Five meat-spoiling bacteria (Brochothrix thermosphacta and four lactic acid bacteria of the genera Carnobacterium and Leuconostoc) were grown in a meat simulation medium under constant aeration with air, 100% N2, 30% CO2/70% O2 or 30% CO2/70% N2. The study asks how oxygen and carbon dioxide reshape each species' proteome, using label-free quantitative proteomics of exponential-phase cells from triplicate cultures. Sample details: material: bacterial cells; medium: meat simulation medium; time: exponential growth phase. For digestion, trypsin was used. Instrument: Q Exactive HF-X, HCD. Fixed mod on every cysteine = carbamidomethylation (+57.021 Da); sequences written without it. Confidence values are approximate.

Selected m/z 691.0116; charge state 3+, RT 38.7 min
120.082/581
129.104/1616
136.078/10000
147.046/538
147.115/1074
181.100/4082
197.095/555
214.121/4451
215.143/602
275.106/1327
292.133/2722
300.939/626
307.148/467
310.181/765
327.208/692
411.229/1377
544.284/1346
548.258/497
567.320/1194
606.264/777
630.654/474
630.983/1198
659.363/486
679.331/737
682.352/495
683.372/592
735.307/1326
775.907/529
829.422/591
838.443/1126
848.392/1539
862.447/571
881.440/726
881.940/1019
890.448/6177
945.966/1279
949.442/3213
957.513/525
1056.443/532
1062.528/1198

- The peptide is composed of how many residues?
  The peptide is 19 residues long.

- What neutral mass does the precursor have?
  The expression (m/z − 1.00728) × 3 evaluates to 2070.013 Da.

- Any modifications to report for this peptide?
  The answer is no.

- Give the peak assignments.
  147.115 y1 +K | 310.181 y2 +Y | 411.229 y3 +T | 567.320 y5 +GV | 682.352 y6 +D | 829.422 y7 +F | 957.513 y8 +K | 683.372 y12(2+) | 775.907 y14(2+) +NA | 890.448 y17(2+) +GGD | 292.133 b2 +YQ | 129.104 y1-H2O | 881.440 y17-H2O(2+) | 881.940 y17-NH3(2+) | 945.966 y18-NH3(2+) | 275.106 b2-NH3 | 215.143 int(TI) | 120.082 immonium F | 136.078 immonium Y

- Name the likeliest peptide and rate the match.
  YQGGDNAGHTIKFDGVTYK
Certainty: 99%